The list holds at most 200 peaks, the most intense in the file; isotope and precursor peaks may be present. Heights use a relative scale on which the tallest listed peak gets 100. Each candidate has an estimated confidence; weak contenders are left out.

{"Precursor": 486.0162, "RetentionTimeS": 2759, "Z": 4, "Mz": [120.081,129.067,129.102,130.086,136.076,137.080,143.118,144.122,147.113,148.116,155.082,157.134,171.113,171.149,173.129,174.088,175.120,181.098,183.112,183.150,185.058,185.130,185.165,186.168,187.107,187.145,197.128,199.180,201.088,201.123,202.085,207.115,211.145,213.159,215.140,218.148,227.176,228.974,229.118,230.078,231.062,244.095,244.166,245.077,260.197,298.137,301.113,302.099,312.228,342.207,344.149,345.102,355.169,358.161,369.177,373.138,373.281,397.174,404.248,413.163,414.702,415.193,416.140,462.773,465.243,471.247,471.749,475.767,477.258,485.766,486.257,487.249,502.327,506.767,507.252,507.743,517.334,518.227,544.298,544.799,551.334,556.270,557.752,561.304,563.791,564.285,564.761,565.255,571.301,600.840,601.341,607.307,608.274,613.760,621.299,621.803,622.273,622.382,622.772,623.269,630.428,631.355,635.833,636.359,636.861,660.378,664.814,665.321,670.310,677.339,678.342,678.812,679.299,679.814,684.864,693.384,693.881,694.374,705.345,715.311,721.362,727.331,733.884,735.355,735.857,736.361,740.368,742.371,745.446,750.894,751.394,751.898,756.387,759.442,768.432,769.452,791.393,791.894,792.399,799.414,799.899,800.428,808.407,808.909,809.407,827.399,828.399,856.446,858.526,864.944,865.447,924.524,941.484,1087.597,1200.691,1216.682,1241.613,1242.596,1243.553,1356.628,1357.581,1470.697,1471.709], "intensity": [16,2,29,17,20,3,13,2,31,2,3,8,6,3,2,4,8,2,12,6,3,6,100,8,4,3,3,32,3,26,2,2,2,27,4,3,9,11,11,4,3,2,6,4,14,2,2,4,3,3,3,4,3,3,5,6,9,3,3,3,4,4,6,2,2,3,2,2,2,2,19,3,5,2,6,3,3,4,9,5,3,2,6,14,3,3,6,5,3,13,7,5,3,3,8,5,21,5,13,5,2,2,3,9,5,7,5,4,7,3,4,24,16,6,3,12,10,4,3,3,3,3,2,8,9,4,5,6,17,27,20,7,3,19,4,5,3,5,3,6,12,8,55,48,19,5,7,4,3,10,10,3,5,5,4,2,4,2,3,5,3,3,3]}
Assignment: VILDDNALYRHEELLK
Confidence in the match: secure
Monoisotopic mass: 1940.0367 Da; Precursor error: -0.5 ppm; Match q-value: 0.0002; Neutral mass: 1940.036 Da
Fragment ions: 129.102 -> y(1)-H2O, 130.086 -> y(1)-NH3, 136.076 -> Y immonium, 137.080 -> Y immonium iso1, 147.113 -> y(1), 148.116 -> y(1) iso1, 157.134 -> int. AL-CO, 185.130 -> int. AL, 185.165 -> a(2), 186.168 -> a(2) iso1, 187.145 -> y(3)^2, 199.180 -> int. IL-CO, 201.123 -> int. LD-CO, 202.085 -> int. DN-CO, 213.159 -> b(2), 227.176 -> int. IL, 229.118 -> int. LD, 230.078 -> int. DN, 231.062 -> int. DD, 260.197 -> y(2), 301.113 -> int. DNA, 345.102 -> int. DDN, 373.281 -> y(3), 416.140 -> int. DDNA, 462.773 -> y(7)^2, 502.327 -> y(4), 544.298 -> y(8)^2, 544.799 -> y(8)^2 iso1, 600.840 -> y(9)^2, 601.341 -> y(9)^2 iso1, 636.359 -> y(10)^2, 636.861 -> y(10)^2 iso1, 684.864 -> y(11)-NH3^2, 693.384 -> y(11)^2, 693.881 -> y(11)^2 iso1, 750.894 -> y(12)^2, 751.394 -> y(12)^2 iso1, 751.898 -> y(12)^2 iso2, 768.432 -> y(6), 799.899 -> y(13)-NH3^2, 808.407 -> y(13)^2, 808.909 -> y(13)^2 iso1, 809.407 -> y(13)^2 iso2, 856.446 -> y(14)-NH3^2, 864.944 -> y(14)^2, 865.447 -> y(14)^2 iso1, 924.524 -> y(7), 1087.597 -> y(8)

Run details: Recorded for this sample: organism: Metallosphaera javensis and Candidatus Micrarchaeota ARM-1; material: whole cells; treatment: co-culture with symbiont ARM-1. Enzyme: trypsin. Spectra from Orbitrap Exploris 480, fragmentation method HCD.